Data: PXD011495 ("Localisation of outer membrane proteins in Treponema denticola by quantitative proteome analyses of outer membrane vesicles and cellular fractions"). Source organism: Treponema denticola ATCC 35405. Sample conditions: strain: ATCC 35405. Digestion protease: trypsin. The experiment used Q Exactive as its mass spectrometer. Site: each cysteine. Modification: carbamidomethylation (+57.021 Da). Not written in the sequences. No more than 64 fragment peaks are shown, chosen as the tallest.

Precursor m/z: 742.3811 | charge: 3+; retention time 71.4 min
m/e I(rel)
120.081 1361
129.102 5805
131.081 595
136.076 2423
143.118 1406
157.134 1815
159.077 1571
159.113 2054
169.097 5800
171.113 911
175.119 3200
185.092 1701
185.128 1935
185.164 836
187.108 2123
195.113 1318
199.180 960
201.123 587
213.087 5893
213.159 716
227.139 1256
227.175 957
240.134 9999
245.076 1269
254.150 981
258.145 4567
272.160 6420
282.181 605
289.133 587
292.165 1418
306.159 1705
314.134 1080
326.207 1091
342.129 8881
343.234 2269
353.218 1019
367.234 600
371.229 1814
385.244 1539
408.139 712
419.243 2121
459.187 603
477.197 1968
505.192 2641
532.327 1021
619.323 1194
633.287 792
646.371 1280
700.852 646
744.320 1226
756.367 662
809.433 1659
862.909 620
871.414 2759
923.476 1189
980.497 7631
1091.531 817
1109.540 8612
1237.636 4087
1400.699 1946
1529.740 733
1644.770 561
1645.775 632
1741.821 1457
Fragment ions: 131.081 internal-SA-CO | 136.076 imm Y | 157.134 internal-AL-CO | 159.077 internal-SA | 159.113 a2 | 169.097 b2-H2O | 175.119 y1 | 185.092 internal-PD-CO | 185.128 internal-AL | 187.108 b2 | 199.180 internal-LL-CO | 213.087 internal-PD | 227.175 internal-LL | 240.134 b3-H2O | 245.076 internal-DE | 254.150 internal-SAL-H2O | 258.145 b3 | 272.160 internal-SAL | 289.133 y2-NH3 | 292.165 internal-YK | 306.159 y2 | 342.129 internal-PDE | 343.234 a4 | 353.218 b4-H2O | 371.229 b4 | 385.244 internal-SALL | 408.139 internal-DEY | 419.243 y3 | 505.192 internal-PDEY | 532.327 y4 | 619.323 y10++ | 633.287 internal-PDEYK | 646.371 y5 | 700.852 y11++ | 756.367 y12-H2O++ | 809.433 y6 | 871.414 y14++ | 923.476 y7 | 980.497 y8 | 1091.531 y9-H2O | 1109.540 y9 | 1237.636 y10 | 1400.699 y11 | 1529.740 y12 | 1644.770 y13 | 1645.775 y13 13C | 1741.821 y14
Top hit: VSALLPDEYKEGNYNIIMR
Certainty: 99%
Modifications: none
Chemical formula: C99H157N25O31S
Theoretical neutral mass: 2224.1198 Da
Share of listed intensity explained: 84%
Bond coverage: 17 of 18
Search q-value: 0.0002
Organism: Treponema denticola
Order taken from the database: V1-S2